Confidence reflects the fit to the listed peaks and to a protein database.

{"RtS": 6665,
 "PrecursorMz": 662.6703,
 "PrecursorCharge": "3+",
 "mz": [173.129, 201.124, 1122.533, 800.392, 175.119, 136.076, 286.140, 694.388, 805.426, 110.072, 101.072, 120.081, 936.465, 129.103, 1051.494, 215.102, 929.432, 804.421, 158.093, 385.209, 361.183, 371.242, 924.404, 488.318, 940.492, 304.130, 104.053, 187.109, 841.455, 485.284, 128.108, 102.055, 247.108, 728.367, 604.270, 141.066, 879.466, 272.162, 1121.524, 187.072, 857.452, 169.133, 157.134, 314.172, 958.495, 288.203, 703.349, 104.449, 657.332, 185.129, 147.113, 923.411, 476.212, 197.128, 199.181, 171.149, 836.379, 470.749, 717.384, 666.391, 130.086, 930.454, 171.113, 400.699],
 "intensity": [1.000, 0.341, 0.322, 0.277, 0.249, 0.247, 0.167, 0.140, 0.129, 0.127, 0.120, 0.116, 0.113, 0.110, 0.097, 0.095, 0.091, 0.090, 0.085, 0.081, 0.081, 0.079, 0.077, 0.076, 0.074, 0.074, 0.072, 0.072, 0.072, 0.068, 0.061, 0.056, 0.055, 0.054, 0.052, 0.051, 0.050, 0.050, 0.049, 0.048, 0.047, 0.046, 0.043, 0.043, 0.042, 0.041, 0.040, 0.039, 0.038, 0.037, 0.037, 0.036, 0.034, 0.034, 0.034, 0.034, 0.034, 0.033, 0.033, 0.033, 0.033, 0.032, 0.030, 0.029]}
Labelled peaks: 175.119 y(1) +R | 361.183 y(3) +GE | 476.212 y(4) +D | 604.270 y(5) +Q | 800.392 y(7) +PV | 400.699 y(7)^2 | 929.432 y(8) +E | 371.242 b(3) +RTL | 694.388 b(6) +PPE | 857.452 b(7) +Y | 958.495 b(8) +T | 158.093 y(1)-NH3 | 940.492 b(8)-H2O | 470.749 b(8)-H2O^2 | 666.391 a(6) | 101.072 immonium Q | 102.055 immonium E | 136.076 immonium Y
Best hit: RTLPPEYTVEPVQDGER (almost certain, 99%)
Modified residues: none | Elemental formula: C86H136N24O30 | Calculated mass: 1984.9854 Da | Precursor mass error: +1.8 ppm | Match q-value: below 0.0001 | Protein: Peptidase, M16 family (L490_3720, A0ABR4RMK5) | Protein's organism: Bordetella bronchiseptica | Neutral mass: 1984.989 Da | Stretches of unproven order: R1-L3, P4-E6, P11-V12, G15-E16
Likely co-fragmented peptide: TVADMSNDTVLR [z=2] - 201.124 b(2) | 272.162 b(3) | 288.203 y(2) | 488.318 y(4) | 804.421 y(7) | 1121.524 y(10)

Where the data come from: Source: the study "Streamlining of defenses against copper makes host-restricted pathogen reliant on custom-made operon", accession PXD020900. The biological source of the sample is Bordetella bronchiseptica. The proteins were cleaved with trypsin. Acquisition was done on Q Exactive.